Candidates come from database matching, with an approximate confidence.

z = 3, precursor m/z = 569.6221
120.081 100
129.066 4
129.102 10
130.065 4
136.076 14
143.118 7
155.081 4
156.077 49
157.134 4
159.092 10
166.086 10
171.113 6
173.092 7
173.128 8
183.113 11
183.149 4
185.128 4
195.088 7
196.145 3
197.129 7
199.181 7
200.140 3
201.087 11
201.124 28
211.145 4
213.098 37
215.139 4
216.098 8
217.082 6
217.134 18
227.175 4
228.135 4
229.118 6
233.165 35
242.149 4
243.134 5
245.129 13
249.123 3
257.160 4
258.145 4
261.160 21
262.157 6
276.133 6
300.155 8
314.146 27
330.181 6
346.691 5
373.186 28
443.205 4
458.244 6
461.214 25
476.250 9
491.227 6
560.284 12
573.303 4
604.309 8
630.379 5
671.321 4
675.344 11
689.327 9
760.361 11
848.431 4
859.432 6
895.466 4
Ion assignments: imm F at 120.08 | y1 at 156.08 | y2 at 213.10 | a2 at 233.17 | LS internal at 201.12 | QPF internal at 373.19 | y3 at 314.15 | y4 at 461.21 | b2 at 261.16 | PF-CO internal at 217.13 | PF internal at 245.13 | y5 at 560.28 | AE internal at 201.09 | y7 at 760.36 | LS-H2O internal at 183.11 | b4 at 476.25 | y6 at 689.33 | VAE internal at 300.16 | SQ internal at 216.10 | LS-CO internal at 173.13 | AE-CO internal at 173.09 | y2-H2O at 195.09 | VA-CO internal at 143.12 | FQ internal at 276.13 | b4-H2O at 458.24 | EV internal at 229.12 | VA internal at 171.11 | y8 at 859.43 | b3-H2O at 330.18 | b5 at 573.30 | QV internal at 228.14 | y6-H2O at 671.32 | b7 at 848.43 | y4-H2O at 443.21 | FT internal at 249.12 | QV-CO internal at 200.14
Candidates:
1. FLSQPFQVAEVFTGH [0.99]
Mods: none
Mass error: -1.1 ppm
Explained intensity: 77%
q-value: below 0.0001
Measured neutral mass: 1705.844 Da
Cleavage: one end was not made by the enzyme
Residues the ladder does not order: F1-L2, S3-Q4, F6-Q7

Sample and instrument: Species: Mus musculus. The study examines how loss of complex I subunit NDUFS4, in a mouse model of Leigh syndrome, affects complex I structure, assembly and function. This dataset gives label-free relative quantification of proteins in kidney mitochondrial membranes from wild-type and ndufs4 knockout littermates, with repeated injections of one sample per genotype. Conditions of this sample: material: kidney mitochondrial membranes; genotype: Ndufs4 knockout (-/-); health: Leigh syndrome model; time: age 4-5 weeks. The protease here was trypsin. For these measurements the instrument was Q Exactive HF and fragmentation was done by HCD.